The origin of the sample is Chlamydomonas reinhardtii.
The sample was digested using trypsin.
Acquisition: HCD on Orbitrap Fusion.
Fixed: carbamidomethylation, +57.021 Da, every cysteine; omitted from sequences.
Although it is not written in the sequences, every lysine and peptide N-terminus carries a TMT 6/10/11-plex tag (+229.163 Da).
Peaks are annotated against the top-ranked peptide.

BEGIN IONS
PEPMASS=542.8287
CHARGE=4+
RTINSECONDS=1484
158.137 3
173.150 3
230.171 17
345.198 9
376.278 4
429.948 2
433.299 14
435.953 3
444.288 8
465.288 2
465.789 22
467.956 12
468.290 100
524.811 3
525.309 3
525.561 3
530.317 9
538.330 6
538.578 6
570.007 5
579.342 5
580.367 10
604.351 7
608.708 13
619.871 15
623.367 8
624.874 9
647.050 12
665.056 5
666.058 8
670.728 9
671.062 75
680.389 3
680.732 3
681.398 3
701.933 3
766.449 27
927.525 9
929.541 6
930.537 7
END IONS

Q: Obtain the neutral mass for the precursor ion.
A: Applying (m/z − 1.00728) × 4 yields 2167.286 Da.

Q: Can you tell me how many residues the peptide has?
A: 10 residues.

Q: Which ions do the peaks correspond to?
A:
- y(1), 376.278
- y(2), 433.299
- y(3), 580.367
- y(4), 766.449
- y(6)++, 619.871
- y(9)+++, 608.708
- b(1), 345.198
- b(4)++, 465.789
- b(5)+++, 429.948
- b(6)++, 701.933
- b(6)+++, 468.290
- b(7)+++, 530.317
- b(8)+++, 579.342
- parent-H2O++++, 538.330
- parent-NH3++++, 538.578
- cleaved tag, 230.171

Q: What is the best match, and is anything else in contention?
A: DLKDKDWFGK
Confidence: 99%
Close rivals: none in contention

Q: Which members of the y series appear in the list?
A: y1, y2, y3, y4, y6 and y9.